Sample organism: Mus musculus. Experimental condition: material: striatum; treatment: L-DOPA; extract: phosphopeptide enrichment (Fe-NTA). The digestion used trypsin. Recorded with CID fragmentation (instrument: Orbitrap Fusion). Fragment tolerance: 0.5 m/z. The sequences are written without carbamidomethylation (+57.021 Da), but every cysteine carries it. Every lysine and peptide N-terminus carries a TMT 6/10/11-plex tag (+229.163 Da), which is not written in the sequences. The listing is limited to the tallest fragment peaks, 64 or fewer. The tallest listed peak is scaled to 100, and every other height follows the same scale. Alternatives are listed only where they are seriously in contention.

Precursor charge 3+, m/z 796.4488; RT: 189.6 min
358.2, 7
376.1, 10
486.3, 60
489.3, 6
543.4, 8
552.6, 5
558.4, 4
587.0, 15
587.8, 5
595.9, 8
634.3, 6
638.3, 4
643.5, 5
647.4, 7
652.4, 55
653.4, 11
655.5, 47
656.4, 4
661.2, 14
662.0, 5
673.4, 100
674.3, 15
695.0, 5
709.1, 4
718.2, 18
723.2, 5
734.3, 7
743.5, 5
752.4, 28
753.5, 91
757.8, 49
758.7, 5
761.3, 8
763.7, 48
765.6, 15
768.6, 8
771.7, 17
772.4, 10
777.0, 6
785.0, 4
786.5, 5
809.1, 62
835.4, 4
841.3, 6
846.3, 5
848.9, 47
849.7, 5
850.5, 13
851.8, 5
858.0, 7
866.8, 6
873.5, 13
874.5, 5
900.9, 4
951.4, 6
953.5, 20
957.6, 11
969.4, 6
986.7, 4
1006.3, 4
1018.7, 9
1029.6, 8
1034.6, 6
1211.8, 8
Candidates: {"QQPPLGPSS(+79.97)SLLSLPSLK": 0.50, "QQPPLGPSSS(+79.97)LLSLPSLK": 0.35, "QQPPLGPS(+79.97)SSLLSLPSLK": 0.10}
The doubt is over which residue is modified.
Protein: TBC1 domain family member 10B (Tbc1d10b, Q8BHL3)
Residues: 635-652
Measured neutral mass: 2386.325 Da
Interpreted peaks (top candidate): 489.3 -> y2 +LK | 673.4 -> y4 +PS | 786.5 -> y5 +L | 873.5 -> y6 +S | 986.7 -> y7 +L | 951.4 -> y16^2 | 486.3 -> b2 +QQ | 850.5 -> b6 | 1034.6 -> b8 +PS | 757.8 -> b12^2 | 558.4 -> y3-H2O | 595.9 -> b10-H3PO4^2 | 709.1 -> b12-H3PO4^2 | 752.4 -> b13-H3PO4^2 | 809.1 -> b14-H3PO4^2 | 848.9 -> b14-H2O^2 | 900.9 -> b16-H3PO4^2 | 957.6 -> b17-H3PO4^2 | 652.4 -> b11-H3PO4^2 or a4 | 763.7 -> p-H3PO4^3 | 674.3 -> y4 13C | 874.5 -> y6 13C